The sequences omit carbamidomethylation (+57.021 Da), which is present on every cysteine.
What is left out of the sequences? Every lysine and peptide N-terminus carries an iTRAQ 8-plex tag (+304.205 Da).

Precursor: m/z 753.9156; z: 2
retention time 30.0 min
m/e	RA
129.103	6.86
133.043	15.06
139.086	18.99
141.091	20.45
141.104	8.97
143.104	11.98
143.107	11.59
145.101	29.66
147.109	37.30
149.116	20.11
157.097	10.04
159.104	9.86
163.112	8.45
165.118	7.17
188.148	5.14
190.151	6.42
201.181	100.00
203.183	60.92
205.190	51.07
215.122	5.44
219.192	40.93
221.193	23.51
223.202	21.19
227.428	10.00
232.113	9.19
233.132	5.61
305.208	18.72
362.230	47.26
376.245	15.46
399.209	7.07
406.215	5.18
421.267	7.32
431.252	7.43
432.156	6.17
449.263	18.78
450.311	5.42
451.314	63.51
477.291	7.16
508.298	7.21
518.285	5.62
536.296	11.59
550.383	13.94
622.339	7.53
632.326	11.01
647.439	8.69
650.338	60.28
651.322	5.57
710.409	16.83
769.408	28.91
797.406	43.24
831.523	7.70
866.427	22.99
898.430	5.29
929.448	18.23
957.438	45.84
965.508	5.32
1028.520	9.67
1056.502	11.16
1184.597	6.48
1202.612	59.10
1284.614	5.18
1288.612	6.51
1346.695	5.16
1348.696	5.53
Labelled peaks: {"451.314": "y1", "650.338": "b4", "362.230": "b1", "957.438": "b6", "797.406": "b5", "769.408": "a5", "449.263": "b2", "305.208": "whole tag", "710.409": "y3", "133.043": "C(cam) immonium", "550.383": "y2", "536.296": "b3", "1056.502": "b7", "632.326": "b4-H2O", "622.339": "a4", "431.252": "b2-H2O", "421.267": "a2", "508.298": "a3", "518.285": "b3-H2O"}
Suggested sequence: GSSNFCVK
Estimated probability: 99%
Theoretical neutral mass: 1505.8122 Da; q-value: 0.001

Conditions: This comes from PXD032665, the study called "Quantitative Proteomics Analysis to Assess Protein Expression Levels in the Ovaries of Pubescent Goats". The sample derives from Capra hircus. For digestion, trypsin was used. Instrument for these spectra: Q Exactive HF.